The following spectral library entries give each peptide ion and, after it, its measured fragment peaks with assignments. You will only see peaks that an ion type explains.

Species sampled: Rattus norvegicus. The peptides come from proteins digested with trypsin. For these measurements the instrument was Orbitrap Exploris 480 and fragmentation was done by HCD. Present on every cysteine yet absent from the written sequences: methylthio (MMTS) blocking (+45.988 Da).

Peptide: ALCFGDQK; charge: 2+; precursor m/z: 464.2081
[120.081,15] F immonium
[129.102,13] y1-H2O
[130.086,5] y1-NH3
[147.113,12] y1
[157.133,100] a2
[185.128,36] b2
[257.161,7] y2-H2O
[258.144,16] y2-NH3
[269.078,9] CF-CO internal
[275.172,16] y2
[297.073,5] CF internal
[447.220,20] y4
[469.119,6] CFGD internal
[594.288,23] y5
[726.256,4] y6-NH3
[743.284,71] y6
[856.377,6] y7
ID confidence: 99%

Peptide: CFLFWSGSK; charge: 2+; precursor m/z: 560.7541
[120.081,74] F immonium
[122.010,10] a1
[129.102,17] y1-H2O
[147.113,12] y1
[159.092,9] W immonium
[233.166,13] FL-CO internal
[261.160,7] FL internal
[269.078,100] a2
[291.167,9] y3
[297.073,43] b2
[378.198,24] y4
[564.277,37] y5
[711.347,53] y6
[824.430,50] y7
ID confidence: 99%

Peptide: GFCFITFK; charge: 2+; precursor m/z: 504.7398
[120.081,55] F immonium
[129.102,6] y1-H2O
[130.087,2] y1-NH3
[147.113,10] y1
[177.102,100] a2
[205.097,24] b2
[215.140,1] IT internal
[221.129,3] TF-CO internal
[233.164,1] FI-CO internal
[249.123,1] TF internal
[261.160,2] FI internal
[269.078,8] FC-CO internal
[276.171,2] y2-H2O
[294.181,15] y2
[297.073,11] FC internal
[344.197,3] FIT-H2O internal
[354.095,4] b3
[362.209,2] FIT internal
[395.229,22] y3
[410.157,5] CFI internal
[508.313,13] y4
[511.204,6] CFIT internal
[655.382,17] y5
[804.377,43] y6
ID confidence: 99%

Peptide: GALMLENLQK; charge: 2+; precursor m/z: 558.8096
[129.065,10] b2
[129.103,14] y1-H2O
[147.113,22] y1
[217.137,29] LM-CO internal
[242.150,74] b3
[245.132,13] LM internal
[258.144,16] y2-NH3
[275.171,14] y2
[502.301,15] y4
[631.346,66] y5
[744.426,100] y6
[875.465,73] y7
ID confidence: 99%